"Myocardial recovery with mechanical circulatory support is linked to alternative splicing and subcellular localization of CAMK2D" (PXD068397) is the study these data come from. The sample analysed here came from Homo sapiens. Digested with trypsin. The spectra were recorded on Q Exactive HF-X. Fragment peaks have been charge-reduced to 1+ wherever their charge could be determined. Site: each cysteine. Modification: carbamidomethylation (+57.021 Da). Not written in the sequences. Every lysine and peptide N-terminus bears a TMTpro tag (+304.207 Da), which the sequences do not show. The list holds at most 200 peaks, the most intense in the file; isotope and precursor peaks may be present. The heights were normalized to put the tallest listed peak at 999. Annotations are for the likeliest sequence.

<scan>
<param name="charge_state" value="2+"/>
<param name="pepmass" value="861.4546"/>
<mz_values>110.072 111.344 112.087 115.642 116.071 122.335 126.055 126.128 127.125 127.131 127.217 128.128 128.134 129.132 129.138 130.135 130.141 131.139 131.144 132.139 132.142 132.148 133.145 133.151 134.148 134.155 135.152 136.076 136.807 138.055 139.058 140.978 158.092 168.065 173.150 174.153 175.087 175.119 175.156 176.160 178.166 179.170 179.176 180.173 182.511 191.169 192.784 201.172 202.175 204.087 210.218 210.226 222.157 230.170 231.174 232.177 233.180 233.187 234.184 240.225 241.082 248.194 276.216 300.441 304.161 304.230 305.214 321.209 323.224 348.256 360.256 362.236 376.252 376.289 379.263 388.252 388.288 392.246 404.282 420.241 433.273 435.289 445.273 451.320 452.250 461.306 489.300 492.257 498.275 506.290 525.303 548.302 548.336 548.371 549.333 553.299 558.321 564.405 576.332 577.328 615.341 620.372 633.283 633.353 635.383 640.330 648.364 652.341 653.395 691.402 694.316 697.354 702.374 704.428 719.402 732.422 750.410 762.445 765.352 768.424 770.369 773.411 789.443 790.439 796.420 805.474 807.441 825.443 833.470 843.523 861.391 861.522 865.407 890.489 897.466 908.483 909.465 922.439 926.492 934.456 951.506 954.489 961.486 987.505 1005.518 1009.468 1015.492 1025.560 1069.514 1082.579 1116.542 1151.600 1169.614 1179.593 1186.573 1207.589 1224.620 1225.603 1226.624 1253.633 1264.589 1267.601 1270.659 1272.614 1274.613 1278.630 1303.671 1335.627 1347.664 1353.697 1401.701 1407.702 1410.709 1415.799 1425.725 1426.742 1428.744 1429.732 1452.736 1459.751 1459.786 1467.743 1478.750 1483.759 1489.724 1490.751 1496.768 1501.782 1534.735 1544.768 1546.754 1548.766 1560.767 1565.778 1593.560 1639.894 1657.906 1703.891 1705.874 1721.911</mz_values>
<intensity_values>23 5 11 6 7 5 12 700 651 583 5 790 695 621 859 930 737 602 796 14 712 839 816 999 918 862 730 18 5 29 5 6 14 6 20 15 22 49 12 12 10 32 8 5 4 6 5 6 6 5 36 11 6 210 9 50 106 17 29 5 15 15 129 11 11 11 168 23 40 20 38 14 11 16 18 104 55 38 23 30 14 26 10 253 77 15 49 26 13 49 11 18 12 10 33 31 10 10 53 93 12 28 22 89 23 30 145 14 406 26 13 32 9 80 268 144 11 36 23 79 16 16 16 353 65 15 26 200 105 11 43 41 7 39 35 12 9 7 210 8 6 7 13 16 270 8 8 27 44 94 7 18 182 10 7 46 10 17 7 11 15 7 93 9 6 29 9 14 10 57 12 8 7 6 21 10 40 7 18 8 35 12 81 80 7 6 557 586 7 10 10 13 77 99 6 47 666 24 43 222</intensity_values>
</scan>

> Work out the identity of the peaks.
- y1 +K, 451.320
- y2 +W[Oxidation], 653.395
- y3 +D, 768.424
- y4 +G, 825.443
- y5 +T, 926.492
- y6 +V, 1025.560
- y7 +G, 1082.579
- y8 +S, 1169.614
- y9 +T, 1270.659
- b1 +M[Oxidation], 452.250
- b2 +T, 553.299
- b3 +S, 640.330
- b4 +G, 697.354
- b5 +V, 796.420
- b6 +T, 897.466
- b7 +G, 954.489
- b8 +D, 1069.514
- y2-H2O, 635.383
- y3-H2O, 750.410
- y4-H2O, 807.441
- y5-H2O, 908.483
- y5-NH3, 909.465
- y8-H2O, 1151.600
- y9-NH3, 1253.633
- b2-CH4SO, 489.300
- b3-CH4SO, 576.332
- b4-CH4SO, 633.353
- b5-CH4SO, 732.422
- b6-CH4SO, 833.470
- b7-CH4SO, 890.489
- b8-CH4SO, 1005.518
- b9-CH4SO, 1207.589
- a2, 525.303
- precursor, 1721.911
- whole tag, 305.214
- tag reporter, 126.128
- tag reporter, 127.125
- tag reporter, 127.131
- tag reporter, 128.128
- tag reporter, 128.134
- tag reporter, 129.132
- tag reporter, 129.138
- tag reporter, 130.135
- tag reporter, 130.141
- tag reporter, 131.139
- tag reporter, 131.144
- tag reporter, 132.139
- tag reporter, 132.142
- tag reporter, 132.148
- tag reporter, 133.145
- tag reporter, 133.151
- tag reporter, 134.148
- tag reporter, 134.155
- tag reporter, 135.152

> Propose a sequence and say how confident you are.
M[Oxidation]TSGVTGDW[Oxidation]K [90%]

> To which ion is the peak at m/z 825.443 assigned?
The peak at m/z 825.443 comes from y4, that is, the last 4 residues (GDWK), charge 1+.